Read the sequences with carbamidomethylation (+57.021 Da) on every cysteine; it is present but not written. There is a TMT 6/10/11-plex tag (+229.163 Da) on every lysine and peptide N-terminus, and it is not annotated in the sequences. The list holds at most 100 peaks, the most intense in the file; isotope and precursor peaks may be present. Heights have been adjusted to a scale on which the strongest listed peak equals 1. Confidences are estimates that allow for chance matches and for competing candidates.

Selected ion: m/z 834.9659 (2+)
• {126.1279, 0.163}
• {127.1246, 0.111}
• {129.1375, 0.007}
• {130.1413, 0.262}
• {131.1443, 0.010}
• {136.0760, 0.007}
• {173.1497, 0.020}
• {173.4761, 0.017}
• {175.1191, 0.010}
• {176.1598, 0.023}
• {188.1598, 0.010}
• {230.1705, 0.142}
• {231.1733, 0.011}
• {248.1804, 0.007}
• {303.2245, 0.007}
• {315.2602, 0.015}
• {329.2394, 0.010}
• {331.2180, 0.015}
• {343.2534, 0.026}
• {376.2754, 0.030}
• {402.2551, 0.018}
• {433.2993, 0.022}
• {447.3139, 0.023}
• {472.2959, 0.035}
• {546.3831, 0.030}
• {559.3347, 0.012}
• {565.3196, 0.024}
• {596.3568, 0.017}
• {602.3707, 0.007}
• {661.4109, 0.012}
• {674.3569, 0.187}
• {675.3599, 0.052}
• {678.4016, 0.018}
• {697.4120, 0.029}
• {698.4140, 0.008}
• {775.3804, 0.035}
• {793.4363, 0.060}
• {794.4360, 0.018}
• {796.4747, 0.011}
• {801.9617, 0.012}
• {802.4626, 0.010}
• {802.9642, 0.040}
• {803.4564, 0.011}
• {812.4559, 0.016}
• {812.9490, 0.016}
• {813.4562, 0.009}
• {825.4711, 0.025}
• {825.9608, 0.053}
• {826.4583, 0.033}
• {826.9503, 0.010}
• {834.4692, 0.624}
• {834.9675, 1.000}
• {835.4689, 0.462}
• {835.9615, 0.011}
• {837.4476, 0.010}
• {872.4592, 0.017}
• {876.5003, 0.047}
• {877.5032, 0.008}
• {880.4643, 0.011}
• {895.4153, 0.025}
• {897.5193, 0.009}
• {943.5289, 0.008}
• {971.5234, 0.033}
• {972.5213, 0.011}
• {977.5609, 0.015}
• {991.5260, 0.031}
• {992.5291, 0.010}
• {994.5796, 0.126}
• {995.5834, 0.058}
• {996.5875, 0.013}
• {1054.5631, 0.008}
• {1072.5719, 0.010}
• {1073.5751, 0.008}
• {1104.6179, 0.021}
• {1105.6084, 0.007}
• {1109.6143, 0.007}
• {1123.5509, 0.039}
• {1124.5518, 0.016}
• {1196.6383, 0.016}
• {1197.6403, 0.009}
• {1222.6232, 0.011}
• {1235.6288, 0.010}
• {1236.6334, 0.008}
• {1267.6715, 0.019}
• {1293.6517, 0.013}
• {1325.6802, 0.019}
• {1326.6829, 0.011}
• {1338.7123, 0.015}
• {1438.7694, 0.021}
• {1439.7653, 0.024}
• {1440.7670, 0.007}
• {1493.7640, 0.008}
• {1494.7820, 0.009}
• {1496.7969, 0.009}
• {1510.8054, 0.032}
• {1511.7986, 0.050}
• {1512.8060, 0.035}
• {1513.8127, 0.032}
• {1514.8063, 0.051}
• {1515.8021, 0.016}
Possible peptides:
  TAYLDSQDVAK | high, 99%
PTMs: only the fixed ones; Calculated mass: 1667.9136 Da; Mass error: +2.2 ppm; Bond coverage: 10 of 10; Source protein: NmrA-like domain-containing protein (CHLRE_02g142146v5, A8JDK2); Location: 226-236; Protein's organism: Chlamydomonas reinhardtii; Precursor neutral mass: 1667.917 Da
Ion assignments:
y1 376.2754
y2 447.3139
y3 546.3831
y4 661.4109
y6 876.5003
y7 991.5260
y8 1104.6179
y9 1267.6715
y10 1338.7123
b1 331.2180
b2 402.2551
b3 565.3196
b4 678.4016
b5 793.4363
b6 880.4643
b8 1123.5509
b9 1222.6232
b10 1293.6517
a1 303.2245
parent-18^2+ 825.9608
parent^2+ 834.9675
imm(Y) 136.0760
cleaved tag 230.1705
reporter 126.1279
reporter 127.1246
reporter 129.1375
reporter 130.1413
reporter 131.1443
cleaved tag M+1 231.1733
b5 M+1 794.4360
parent-18^2+ M+1 826.4583
parent^2+ M+1 835.4689
y6 M+1 877.5032
y7 M+1 992.5291
b8 M+1 1124.5518

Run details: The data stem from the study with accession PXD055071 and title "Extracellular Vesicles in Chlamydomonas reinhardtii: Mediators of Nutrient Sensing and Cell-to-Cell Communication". Species sampled: Chlamydomonas reinhardtii. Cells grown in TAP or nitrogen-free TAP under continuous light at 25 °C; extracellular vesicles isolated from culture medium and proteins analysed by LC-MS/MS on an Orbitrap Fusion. Enzyme used for proteolysis: trypsin. MS2 spectra: HCD, acquired on Orbitrap Fusion.